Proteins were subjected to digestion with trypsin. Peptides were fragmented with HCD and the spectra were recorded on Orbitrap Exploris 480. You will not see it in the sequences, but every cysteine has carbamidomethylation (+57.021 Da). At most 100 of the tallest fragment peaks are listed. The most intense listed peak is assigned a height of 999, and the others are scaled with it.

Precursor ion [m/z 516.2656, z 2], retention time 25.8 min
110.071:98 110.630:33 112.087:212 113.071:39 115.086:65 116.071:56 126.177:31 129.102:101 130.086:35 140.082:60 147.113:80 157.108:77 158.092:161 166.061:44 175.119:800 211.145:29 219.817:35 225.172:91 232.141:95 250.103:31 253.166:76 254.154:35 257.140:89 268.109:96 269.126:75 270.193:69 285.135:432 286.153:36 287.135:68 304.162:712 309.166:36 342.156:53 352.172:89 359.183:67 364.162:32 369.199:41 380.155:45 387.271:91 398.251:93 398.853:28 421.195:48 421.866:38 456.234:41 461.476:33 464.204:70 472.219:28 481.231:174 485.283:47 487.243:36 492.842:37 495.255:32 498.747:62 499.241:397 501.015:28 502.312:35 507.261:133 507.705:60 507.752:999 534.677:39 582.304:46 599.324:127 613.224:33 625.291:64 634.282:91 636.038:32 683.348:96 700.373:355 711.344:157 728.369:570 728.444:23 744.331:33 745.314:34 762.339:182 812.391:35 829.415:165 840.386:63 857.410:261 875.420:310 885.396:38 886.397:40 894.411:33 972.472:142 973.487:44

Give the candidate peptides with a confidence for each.
RLQSNEER - 99%

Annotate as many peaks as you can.
y1 at 175.119 | y2 at 304.162 | y5 at 634.282 | y6 at 762.339 | y7 at 875.420 | b2 at 270.193 | b3 at 398.251 | b4 at 485.283 | b5 at 599.324 | b6 at 728.369 | b7 at 857.410 | y1-H2O at 157.108 | y1-NH3 at 158.092 | y2-H2O at 286.153 | y2-NH3 at 287.135 | y6-H2O at 744.331 | y6-NH3 at 745.314 | b2-NH3 at 253.166 | b5-NH3 at 582.304 | b6-NH3 at 711.344 | b7-NH3 at 840.386 | a6 at 700.373 | a7 at 829.415 | precursor-H2O++ at 507.261 | precursor-NH3++ at 507.752 | immonium R-NH3 at 112.087

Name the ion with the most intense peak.
The ion precursor-NH3++ accounts for m/z 507.752: the whole peptide after loss of ammonia.

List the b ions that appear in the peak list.
b2, b3, b4, b5, b6 and b7.